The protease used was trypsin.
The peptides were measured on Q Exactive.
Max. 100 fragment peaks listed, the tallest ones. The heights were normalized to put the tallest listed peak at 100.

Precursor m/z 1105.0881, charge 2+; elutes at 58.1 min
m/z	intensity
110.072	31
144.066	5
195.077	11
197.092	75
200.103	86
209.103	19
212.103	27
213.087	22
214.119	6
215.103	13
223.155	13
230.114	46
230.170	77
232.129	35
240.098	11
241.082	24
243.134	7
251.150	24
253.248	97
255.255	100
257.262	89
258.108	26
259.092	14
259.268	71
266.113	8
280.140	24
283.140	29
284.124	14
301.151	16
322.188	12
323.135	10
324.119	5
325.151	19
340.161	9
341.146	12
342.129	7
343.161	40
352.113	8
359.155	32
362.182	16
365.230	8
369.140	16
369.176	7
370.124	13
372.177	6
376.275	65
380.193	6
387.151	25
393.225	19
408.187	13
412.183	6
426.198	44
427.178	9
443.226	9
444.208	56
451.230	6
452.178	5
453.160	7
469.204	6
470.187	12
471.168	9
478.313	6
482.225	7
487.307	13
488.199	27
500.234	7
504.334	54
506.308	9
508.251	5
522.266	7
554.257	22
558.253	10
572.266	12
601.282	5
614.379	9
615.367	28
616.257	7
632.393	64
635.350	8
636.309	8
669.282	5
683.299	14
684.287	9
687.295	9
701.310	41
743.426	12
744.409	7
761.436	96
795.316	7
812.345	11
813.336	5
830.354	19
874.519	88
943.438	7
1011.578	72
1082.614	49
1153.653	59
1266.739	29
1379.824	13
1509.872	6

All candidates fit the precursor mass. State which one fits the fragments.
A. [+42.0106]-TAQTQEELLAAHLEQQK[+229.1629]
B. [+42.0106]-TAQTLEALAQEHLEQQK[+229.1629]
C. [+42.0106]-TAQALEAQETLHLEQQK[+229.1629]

[+42.0106]-TAQTQEELLAAHLEQQK[+229.1629], candidate A. b and y ions matched: 18 for A, 10 for B and 9 for C.

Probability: 0.99
Annotated peaks:
y1: 376.275
y2: 504.334
y3: 632.393
y4: 761.436
y5: 874.519
y6: 1011.578
y7: 1082.614
y8: 1153.653
y9: 1266.739
y10: 1379.824
b1: 144.066
b2: 215.103
b3: 343.161
b4: 444.208
b5: 572.266
b6: 701.310
b7: 830.354
b8: 943.438
y2-NH3: 487.307
y3-H2O: 614.379
y3-NH3: 615.367
y4-H2O: 743.426
y4-NH3: 744.409
b2-H2O: 197.092
b3-H2O: 325.151
b4-H2O: 426.198
b4-NH3: 427.178
b5-H2O: 554.257
b6-H2O: 683.299
b6-NH3: 684.287
b7-H2O: 812.345
AQ internal: 200.103
AH internal: 209.103
QT-H2O internal: 212.103
HL-CO internal: 223.155
QT internal: 230.114
QE-H2O internal: 240.098
EE-H2O internal: 241.082
EL internal: 243.134
HL internal: 251.150
QE internal: 258.108
EE internal: 259.092
AAH internal: 280.140
AQT-H2O internal: 283.140
AQT internal: 301.151
AHL internal: 322.188
TQE-H2O internal: 341.146
TQE internal: 359.155
HLE-H2O internal: 362.182
QEE-H2O internal: 369.140
EEL internal: 372.177
HLE internal: 380.193
QEE internal: 387.151
LAAH internal: 393.225
AHLE internal: 451.230
TQEE internal: 488.199
QEEL internal: 500.234
HLEQ internal: 508.251
Imm-H: 110.072
whole tag: 230.170